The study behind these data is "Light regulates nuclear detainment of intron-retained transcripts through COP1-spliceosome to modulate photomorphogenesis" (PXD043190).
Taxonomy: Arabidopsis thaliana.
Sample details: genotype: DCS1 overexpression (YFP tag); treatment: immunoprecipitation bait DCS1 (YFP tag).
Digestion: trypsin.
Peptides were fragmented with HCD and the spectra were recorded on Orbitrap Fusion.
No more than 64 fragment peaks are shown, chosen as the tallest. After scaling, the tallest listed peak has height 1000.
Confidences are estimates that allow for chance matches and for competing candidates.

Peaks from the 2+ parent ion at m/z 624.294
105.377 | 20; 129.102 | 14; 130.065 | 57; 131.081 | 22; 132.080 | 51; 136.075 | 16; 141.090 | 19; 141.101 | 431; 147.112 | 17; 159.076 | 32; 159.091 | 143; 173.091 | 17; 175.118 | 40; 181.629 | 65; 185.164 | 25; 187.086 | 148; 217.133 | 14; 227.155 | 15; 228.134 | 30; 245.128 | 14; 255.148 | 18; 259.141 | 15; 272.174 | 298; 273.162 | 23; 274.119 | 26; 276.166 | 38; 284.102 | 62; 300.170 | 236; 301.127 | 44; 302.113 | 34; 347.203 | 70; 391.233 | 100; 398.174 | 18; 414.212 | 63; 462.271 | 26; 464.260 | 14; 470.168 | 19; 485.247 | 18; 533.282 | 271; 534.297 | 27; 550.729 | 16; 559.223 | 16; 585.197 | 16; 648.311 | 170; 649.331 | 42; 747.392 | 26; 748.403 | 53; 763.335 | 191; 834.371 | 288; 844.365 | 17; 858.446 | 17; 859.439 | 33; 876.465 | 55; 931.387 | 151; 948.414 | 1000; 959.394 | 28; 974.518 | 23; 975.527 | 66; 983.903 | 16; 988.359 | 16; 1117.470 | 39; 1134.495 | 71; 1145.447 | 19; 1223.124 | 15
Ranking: {"LWNADDWATR": 0.95}
PTMs: none | Molecular formula: C56H78N16O17 | Calculated monoisotopic mass: 1246.5731 Da | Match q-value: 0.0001 | Measured neutral mass: 1246.573 Da | Order not fixed by the main ion series: none
Peak assignments: 948.414: y8, 272.174: a2, 834.371: y7, 533.282: y4, 300.170: b2, 763.335: y6, 648.311: y5, 931.387: y8-NH3, 159.091: immonium W, 1134.495: y9, 347.203: y3, 414.212: b3, 301.127: internal-WN, 175.118: y1, 1117.470: y9-NH3, 276.166: y2, 302.113: internal-DW, 274.119: internal-DW-CO, 485.247: b4, 173.091: internal-AT, 259.141: y2-NH3